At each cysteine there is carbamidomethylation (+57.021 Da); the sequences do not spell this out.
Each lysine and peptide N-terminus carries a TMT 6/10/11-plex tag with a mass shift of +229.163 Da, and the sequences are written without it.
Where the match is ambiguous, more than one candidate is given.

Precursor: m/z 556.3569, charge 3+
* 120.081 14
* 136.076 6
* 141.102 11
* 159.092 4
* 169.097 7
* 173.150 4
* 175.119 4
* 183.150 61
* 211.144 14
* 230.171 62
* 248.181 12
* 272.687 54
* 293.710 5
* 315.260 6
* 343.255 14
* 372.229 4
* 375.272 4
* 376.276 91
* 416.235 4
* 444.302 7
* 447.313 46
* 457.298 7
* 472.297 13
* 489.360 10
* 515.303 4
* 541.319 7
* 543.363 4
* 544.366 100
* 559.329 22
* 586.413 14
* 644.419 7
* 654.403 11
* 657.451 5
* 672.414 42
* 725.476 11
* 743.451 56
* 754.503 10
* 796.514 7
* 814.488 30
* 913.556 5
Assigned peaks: 376.276 (y1 +K); 447.313 (y2 +A); 544.366 (y3 +P); 272.687 (y3²⁺); 657.451 (y4 +L); 754.503 (y5 +P); 343.255 (b1 +I); 472.297 (b2 +E); 559.329 (b3 +S); 672.414 (b4 +L); 743.451 (b5 +A); 814.488 (b6 +A); 913.556 (b7 +V); 541.319 (b3-H2O); 654.403 (b4-H2O); 315.260 (a1); 444.302 (a2); 644.419 (a4); 141.102 (internal-PA-CO); 169.097 (internal-PA); 183.150 (internal-PL-CO); 211.144 (internal-PL); 230.171 (intact tag)
Peptide call: IESLAAVPLPAK [99%]
Modified residues: only the fixed ones | Elemental formula: C72[13C]8H137N15[15N]2O20 | Monoisotopic mass: 1666.0435 Da | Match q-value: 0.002 | Protein: Gelsolin with villin headpeace (EMIHUDRAFT_417468, R1DUQ5) | Organism: Emiliania huxleyi | Stretches of unproven order: none

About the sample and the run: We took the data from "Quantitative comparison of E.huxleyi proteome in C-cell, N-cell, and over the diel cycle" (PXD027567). Sample from Emiliania huxleyi. Protease used: trypsin. The measurements used Q Exactive HF as the mass spectrometer and HCD for fragmentation.